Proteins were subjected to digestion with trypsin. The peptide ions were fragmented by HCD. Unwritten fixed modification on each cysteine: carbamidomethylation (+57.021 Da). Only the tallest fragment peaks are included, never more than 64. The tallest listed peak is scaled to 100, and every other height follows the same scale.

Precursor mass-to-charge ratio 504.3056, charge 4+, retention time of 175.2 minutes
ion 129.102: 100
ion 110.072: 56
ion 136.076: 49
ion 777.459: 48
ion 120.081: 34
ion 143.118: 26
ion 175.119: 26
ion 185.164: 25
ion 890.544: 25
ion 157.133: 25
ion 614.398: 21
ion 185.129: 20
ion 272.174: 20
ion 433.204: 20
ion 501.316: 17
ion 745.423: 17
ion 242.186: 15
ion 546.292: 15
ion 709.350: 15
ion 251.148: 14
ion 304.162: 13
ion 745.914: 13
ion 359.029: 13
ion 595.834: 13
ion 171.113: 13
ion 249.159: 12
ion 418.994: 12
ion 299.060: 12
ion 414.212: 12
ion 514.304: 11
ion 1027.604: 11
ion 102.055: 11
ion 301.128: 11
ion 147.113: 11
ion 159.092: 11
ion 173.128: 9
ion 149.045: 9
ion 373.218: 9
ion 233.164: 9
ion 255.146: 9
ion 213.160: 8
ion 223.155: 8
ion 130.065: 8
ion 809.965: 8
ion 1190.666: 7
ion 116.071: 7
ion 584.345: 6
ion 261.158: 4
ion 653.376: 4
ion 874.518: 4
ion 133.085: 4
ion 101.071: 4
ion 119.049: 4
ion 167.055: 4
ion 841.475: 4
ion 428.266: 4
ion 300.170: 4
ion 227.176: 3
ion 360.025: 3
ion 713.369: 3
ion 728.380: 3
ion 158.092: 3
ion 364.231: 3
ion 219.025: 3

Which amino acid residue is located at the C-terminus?
R, arginine.

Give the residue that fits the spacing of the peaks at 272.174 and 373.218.
Measured gap 101.044 versus residue mass 101.048: a match to threonine (T).

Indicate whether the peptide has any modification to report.
Modifications to report: none.

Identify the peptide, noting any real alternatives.
IAVLKWLYHLYIKTPR
Conf.: 0.99

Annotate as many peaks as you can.
mz,ion
110.072,imm H
136.076,imm Y
143.118,int(AV-CO)
157.133,a2
158.092,y1-NH3
159.092,imm W
171.113,int(AV)
175.119,y1
185.129,b2
185.164,int(VL-CO)
213.160,int(VL)
223.155,int(HL-CO)
242.186,int(LK)
251.148,int(HL)
255.146,y2-NH3
272.174,y2
300.170,int(WL)
301.128,int(YH)
373.218,y3
414.212,int(LYH)
428.266,int(LKW)
501.316,y4
514.304,y8^2
595.834,y9^2
614.398,y5
745.423,y11^2
777.459,y6
890.544,y7
1027.604,y8
1190.666,y9

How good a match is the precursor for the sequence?
Expected m/z 504.3055; deviation +0.3 ppm.

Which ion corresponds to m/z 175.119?
The peak at m/z 175.119 comes from y1, that is, the last residue (R), charge 1+.